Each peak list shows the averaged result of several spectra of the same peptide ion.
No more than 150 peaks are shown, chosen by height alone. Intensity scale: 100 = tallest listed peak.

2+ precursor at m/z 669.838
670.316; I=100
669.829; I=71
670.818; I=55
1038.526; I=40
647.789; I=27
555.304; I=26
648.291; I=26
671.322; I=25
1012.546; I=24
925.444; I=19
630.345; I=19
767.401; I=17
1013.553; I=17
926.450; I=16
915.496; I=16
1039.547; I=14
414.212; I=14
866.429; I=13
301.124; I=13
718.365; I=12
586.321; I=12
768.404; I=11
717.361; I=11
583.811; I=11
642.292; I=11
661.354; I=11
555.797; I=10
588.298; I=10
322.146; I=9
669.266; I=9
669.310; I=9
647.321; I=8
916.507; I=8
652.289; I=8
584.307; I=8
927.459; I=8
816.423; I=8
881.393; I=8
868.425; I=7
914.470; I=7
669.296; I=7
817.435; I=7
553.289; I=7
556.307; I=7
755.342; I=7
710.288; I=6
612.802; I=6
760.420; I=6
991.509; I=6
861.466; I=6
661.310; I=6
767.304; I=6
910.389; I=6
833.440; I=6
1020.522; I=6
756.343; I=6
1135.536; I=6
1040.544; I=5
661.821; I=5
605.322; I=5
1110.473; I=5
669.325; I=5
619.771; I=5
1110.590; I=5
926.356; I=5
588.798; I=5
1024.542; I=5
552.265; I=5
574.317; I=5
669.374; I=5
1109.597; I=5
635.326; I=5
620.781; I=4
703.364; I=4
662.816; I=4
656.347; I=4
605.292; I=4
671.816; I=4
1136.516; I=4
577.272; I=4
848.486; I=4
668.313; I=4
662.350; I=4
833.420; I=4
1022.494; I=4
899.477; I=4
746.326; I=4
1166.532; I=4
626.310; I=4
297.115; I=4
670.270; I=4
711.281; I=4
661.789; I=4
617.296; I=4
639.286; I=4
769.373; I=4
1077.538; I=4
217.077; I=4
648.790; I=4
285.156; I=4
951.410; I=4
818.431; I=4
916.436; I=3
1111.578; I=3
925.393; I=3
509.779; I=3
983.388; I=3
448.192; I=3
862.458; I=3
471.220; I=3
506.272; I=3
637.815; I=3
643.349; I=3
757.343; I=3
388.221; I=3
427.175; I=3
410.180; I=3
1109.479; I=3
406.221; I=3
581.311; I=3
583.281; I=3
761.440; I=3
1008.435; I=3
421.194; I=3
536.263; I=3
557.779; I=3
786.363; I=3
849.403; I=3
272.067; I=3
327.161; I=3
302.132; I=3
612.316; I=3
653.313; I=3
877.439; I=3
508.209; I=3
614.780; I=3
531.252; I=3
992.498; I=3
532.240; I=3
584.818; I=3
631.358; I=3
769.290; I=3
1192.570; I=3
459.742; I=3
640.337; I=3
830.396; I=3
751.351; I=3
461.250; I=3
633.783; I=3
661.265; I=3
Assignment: YHLGLSN[+0.9840]FTTGK
Probability correct: 0.99
Modifications: deamidation on N7; Elemental formula: C61H91N15O19; Calculated mass: 1337.6616 Da; Share of listed intensity explained: 22%; Order taken from the database: S6-N7, T9-K12
Fragment assignments: 406.22: y4, 553.29: y5, 755.34: y7, 868.43: y8, 925.44: y9, 1038.53: y10, 588.30: y11 2+, 301.12: b2, 786.36: b7, 536.26: y5-NH3, 1020.52: y10-H2O, 661.31: parent-NH3 2+, 669.83: parent 2+, 302.13: b2 13C, 588.80: y11 2+ 13C, 661.82: parent-NH3 2+ 13C, 756.34: y7 13C, 757.34: y7 13C2, 926.45: y9 13C, 927.46: y9 13C2, 1039.55: y10 13C, 1040.54: y10 13C2

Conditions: Taxon: Zea mays. Fragmentation | CID.